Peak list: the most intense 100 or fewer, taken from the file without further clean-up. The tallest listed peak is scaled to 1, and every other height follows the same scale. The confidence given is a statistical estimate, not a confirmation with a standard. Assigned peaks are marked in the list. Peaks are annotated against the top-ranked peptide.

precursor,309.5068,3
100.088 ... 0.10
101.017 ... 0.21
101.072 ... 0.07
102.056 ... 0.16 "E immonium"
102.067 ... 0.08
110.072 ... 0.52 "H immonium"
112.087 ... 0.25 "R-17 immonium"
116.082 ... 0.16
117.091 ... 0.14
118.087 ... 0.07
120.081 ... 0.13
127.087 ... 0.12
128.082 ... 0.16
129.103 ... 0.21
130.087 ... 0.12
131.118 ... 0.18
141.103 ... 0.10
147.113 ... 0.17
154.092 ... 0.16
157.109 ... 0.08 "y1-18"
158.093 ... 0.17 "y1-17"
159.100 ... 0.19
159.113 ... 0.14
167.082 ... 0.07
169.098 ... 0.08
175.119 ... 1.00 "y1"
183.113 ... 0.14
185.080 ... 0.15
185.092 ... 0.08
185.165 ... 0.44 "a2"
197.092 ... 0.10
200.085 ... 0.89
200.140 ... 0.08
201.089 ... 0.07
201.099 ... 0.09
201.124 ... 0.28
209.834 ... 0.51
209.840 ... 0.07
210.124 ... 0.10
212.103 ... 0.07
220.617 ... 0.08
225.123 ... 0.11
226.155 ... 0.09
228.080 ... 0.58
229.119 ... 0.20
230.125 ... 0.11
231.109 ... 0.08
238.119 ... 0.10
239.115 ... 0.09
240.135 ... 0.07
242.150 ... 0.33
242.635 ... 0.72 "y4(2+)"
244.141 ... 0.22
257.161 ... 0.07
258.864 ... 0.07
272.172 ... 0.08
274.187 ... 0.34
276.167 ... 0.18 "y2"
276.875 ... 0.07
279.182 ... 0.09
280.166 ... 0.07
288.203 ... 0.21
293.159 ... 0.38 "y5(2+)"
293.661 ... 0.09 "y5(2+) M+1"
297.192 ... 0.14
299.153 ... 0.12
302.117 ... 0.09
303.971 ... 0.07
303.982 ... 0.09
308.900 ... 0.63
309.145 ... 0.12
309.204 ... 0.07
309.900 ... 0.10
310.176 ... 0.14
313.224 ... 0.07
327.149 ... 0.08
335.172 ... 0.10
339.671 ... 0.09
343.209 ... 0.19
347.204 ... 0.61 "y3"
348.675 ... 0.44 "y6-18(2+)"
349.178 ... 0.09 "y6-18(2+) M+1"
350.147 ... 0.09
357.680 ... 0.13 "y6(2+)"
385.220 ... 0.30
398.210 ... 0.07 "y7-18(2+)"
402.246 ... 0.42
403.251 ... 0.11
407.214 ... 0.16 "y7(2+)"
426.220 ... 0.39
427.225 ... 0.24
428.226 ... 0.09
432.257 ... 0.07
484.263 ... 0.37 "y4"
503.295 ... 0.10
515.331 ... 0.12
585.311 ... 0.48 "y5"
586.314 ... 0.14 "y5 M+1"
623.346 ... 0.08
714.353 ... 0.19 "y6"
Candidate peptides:
* LVETHATR (confidence 99%)
Modified residues: none; Chemical formula: C39H67N13O13; Theoretical neutral mass: 925.4981 Da; Error: +0.5 ppm; Bond coverage: 7 of 7; Protein: Amyloid beta precursor like protein 1 (Aplp1, Q03157); Species: Mus musculus; Measured neutral mass: 925.499 Da; Residues whose order the peaks leave open: none

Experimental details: Sample species: Mus musculus. Sample conditions: material: brain hemisphere dissociated cells; genotype: wild type (R6/2 littermate); treatment: UV cross-linked (254 nm); extract: oligo(dT) pull-down of RNA-bound peptides; method: Q Exactive HF, C18 nanoLC, DDA. Proteins were cut into peptides with trypsin. Ions fragmented via HCD.